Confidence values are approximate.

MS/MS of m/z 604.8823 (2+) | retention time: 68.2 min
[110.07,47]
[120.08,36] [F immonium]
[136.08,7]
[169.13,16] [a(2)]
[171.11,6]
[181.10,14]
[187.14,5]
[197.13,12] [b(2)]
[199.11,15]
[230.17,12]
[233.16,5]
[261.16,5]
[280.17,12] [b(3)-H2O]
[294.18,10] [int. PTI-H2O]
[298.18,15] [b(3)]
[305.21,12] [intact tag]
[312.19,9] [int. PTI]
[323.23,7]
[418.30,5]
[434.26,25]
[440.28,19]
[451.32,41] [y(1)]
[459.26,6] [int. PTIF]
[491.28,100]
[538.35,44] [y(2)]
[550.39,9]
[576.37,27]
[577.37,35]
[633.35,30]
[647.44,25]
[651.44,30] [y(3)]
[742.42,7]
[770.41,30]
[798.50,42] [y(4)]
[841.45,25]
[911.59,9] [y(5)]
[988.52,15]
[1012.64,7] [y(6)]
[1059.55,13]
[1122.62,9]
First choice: VPTIFLSK[TMTpro] (confidence 0.99)
Mass error: -0.0 ppm
Intensity explained: 38%
Cleavages seen: 6 of 7
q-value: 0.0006
Protein: Phosphofurin acidic cluster sorting protein 1 (Pacs1, O88588)
Location: 884-891
Neutral mass: 1207.750 Da
Order not fixed by the main ion series: V1-P2

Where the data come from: Species: Rattus norvegicus. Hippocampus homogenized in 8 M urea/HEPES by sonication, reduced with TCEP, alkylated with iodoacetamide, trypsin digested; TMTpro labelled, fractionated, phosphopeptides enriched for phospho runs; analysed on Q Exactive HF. Sample details: material: hippocampus; time: young adult (8 weeks old at start); tmt mix: ethanol gavage and water gavage rats; fraction: 14. Enzyme used for proteolysis: trypsin. MS used: Q Exactive HF.